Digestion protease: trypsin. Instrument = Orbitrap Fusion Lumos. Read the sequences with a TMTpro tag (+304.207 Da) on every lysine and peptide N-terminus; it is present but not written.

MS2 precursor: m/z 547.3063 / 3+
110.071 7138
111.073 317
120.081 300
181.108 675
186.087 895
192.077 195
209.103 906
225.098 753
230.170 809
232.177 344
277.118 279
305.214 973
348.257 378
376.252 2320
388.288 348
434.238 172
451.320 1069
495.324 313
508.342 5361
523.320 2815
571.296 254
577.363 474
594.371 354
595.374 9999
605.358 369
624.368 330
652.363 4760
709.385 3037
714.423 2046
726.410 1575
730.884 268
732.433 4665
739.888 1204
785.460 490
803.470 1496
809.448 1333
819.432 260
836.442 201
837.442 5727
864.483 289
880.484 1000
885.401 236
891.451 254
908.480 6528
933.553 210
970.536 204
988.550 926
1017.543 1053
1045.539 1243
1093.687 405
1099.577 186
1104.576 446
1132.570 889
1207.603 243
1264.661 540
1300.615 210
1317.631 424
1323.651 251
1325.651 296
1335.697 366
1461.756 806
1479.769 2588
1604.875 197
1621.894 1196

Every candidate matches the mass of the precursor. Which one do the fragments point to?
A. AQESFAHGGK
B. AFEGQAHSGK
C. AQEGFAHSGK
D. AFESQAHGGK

The answer is AFEGQAHSGK, option B.

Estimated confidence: confident
Ions assigned:
451.32,y1 +K
508.34,y2 +G
595.37,y3 +S
732.43,y4 +H
803.47,y5 +A
988.55,y7 +GQ
1264.66,y9 +FE
376.25,b1 +A
523.32,b2 +F
652.36,b3 +E
709.39,b4 +G
837.44,b5 +Q
908.48,b6 +A
1045.54,b7 +H
1132.57,b8 +S
577.36,y3-H2O
714.42,y4-H2O
785.46,y5-H2O
970.54,y7-H2O
1099.58,y8-H2O
819.43,b5-H2O
891.45,b6-NH3
348.26,a1
495.32,a2
624.37,a3
809.45,a5
880.48,a6
1017.54,a7
1104.58,a8
181.11,int. AH-CO
186.09,int. GQ
209.10,int. AH
225.10,int. HS
277.12,int. FE
110.07,immonium H
120.08,immonium F
305.21,intact tag
111.07,immonium H 13C